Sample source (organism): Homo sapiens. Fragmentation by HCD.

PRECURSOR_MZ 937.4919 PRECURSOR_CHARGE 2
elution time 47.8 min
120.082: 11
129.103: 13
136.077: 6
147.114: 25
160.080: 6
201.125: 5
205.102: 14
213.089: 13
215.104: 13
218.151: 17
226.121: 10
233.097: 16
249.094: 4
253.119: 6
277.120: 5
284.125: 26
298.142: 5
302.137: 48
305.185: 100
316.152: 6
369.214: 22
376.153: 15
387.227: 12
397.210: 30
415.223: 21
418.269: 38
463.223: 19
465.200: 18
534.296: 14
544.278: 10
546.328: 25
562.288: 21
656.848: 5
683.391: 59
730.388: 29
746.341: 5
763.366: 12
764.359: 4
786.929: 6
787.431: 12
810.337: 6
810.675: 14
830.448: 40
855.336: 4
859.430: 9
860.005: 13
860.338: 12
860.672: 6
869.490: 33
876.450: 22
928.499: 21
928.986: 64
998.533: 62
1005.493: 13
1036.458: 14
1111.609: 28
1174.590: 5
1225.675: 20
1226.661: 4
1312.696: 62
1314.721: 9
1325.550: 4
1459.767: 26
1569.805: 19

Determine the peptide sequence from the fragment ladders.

Precursor m/z 937.4919, charge 2+, neutral mass 1872.969 Da.

For the y series, read from the C-terminus and start from water plus a proton (19.018):
y1 147.114: +128.096 = K
y2 218.151: +71.037 = A
y3 305.185: +87.034 = S
y4 418.269: +113.084 = L/I
y5 546.328: +128.059 = Q
y6 683.391: +137.063 = H
y(n) 869.490: +186.099 = maybe W, or S + V; order not shown
y(n) 998.533: +129.043 = E
y(n) 1111.609: +113.076 = L/I
y(n) 1312.696: +201.087 = maybe N + S; order not shown
y(n) 1459.767: +147.071 = F
Interval from the last y ion to the full peptide (MH+): 414.21 = an unresolved gap

The b ladder begins at 1.007 (a proton) and is read from the N-terminus:
b2 215.104: +214.097 = maybe D + V; order not shown
b3 302.137: +87.033 = S
b4 415.223: +113.086 = L/I
b5 562.288: +147.065 = F
b7 763.366: +201.078 = maybe N + S; order not shown
b8 876.450: +113.084 = L/I
b9 1005.493: +129.043 = E
b(n) 1569.805: +564.312 = an unresolved gap
Mass difference, last b ion to MH+ minus H2O: 286.16 = an unresolved gap

These singly charged ions give only part of the sequence: <gap 214.097>SLF<gap 201.078>LE<gap 186.099>HQLSAK. Mass does not tell L from I, so L stands for either.

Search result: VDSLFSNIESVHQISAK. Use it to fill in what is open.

214.097 = VD (calculated 214.095)
201.078 = SN (calculated 201.075)
186.099 = SV (calculated 186.100)
Peptide mass: 1872.958 Da (calculated).

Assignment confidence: 0.99
Fragment ions:
120.082,imm F
129.103,y(1)-H2O
147.114,y(1)
201.125,y(2)-NH3
215.104,b(2)
218.151,y(2)
284.125,b(3)-H2O
298.142,int. DSL-H2O
302.137,b(3)
305.185,y(3)
316.152,int. DSL
387.227,a(4)
397.210,b(4)-H2O
415.223,b(4)
418.269,y(4)
463.223,int. DSLF
534.296,a(5)
544.278,b(5)-H2O
546.328,y(5)
562.288,b(5)
656.848,y(12)^2+
683.391,y(6)
730.388,y(13)^2+
746.341,b(7)-NH3
763.366,b(7)
786.929,y(14)^2+
830.448,y(15)^2+
859.430,b(8)-NH3
869.490,y(8)
876.450,b(8)
928.986,p-NH3^2+
998.533,y(9)
1005.493,b(9)
1111.609,y(10)
1225.675,y(11)
1312.696,y(12)
1459.767,y(13)
1569.805,b(14)